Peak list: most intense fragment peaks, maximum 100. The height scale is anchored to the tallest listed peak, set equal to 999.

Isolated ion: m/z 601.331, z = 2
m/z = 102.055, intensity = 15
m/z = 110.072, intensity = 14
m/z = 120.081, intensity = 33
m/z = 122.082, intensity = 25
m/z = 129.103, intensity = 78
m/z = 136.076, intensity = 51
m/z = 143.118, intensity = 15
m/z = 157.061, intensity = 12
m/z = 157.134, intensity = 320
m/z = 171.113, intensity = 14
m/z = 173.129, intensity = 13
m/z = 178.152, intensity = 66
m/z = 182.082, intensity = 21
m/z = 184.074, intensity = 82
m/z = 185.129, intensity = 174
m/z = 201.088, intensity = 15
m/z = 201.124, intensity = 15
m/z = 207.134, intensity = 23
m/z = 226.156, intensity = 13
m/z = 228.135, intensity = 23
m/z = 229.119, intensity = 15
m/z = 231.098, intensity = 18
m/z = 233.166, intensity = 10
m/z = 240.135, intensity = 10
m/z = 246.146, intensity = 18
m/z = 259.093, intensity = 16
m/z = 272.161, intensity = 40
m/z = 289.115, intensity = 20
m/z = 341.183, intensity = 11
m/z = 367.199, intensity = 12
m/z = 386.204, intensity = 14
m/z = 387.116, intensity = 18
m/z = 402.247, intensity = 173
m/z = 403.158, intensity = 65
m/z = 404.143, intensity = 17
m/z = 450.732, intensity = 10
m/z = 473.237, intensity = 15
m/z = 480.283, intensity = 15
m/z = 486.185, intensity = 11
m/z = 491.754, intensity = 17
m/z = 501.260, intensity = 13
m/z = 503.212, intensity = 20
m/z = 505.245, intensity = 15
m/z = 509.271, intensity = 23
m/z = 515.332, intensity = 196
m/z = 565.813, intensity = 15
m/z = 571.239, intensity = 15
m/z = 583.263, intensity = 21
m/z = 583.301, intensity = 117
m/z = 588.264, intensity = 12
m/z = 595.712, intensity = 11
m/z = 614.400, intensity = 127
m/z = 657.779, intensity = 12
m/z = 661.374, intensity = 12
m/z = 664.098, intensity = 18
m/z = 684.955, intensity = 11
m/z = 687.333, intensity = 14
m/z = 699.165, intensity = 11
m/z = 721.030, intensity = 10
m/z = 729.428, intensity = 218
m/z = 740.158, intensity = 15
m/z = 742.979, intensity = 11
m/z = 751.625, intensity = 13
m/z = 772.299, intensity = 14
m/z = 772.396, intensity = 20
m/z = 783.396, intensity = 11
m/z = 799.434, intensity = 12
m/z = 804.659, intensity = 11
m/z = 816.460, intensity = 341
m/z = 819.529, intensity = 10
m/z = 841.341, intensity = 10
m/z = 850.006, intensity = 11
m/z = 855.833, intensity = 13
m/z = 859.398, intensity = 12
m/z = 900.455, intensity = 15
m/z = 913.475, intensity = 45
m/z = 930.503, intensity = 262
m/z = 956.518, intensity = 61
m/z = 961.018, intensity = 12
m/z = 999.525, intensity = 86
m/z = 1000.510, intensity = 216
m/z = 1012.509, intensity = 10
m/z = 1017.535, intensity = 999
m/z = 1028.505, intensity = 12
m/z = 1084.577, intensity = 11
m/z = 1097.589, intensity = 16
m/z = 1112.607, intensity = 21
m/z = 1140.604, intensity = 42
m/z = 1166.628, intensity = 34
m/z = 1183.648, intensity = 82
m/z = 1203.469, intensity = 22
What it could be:
- ALSNSDVIRQV (99%)
Mods: none
Chemical formula: C50H88N16O18
Theoretical neutral mass: 1200.6463 Da
Intensity explained: 72%
Bonds covered: 10 of 10
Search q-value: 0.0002
Species: Homo sapiens
Residues the ladder does not order: none
Explained peaks: 157.13 a2+, 173.13 int. LS-CO, 185.13 b2+, 201.12 int. LS, 228.14 y2-H2O+, 229.12 y2-NH3+, 246.15 y2+, 272.16 b3+, 289.12 int. SNS, 386.20 b4+, 402.25 y3+, 404.14 int. SNSD, 473.24 b5+, 509.27 y9++, 515.33 y4+, 565.81 y10++, 571.24 b6-NH3+, 588.26 b6+, 614.40 y5+, 687.33 b7+, 729.43 y6+, 783.40 b8-NH3+, 799.43 y7-NH3+, 816.46 y7+, 913.48 y8-NH3+, 930.50 y8+, 956.52 b9+, 999.53 y9-H2O+, 1000.51 y9-NH3+, 1017.54 y9+, 1084.58 b10+, 1112.61 y10-H2O+

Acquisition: The biological source of the sample is Homo sapiens. Recorded for this sample: strain: HCT116; material: colon cancer cells. No protease step here; the peptides were measured undigested. The mass spectrometer was Orbitrap Fusion Lumos.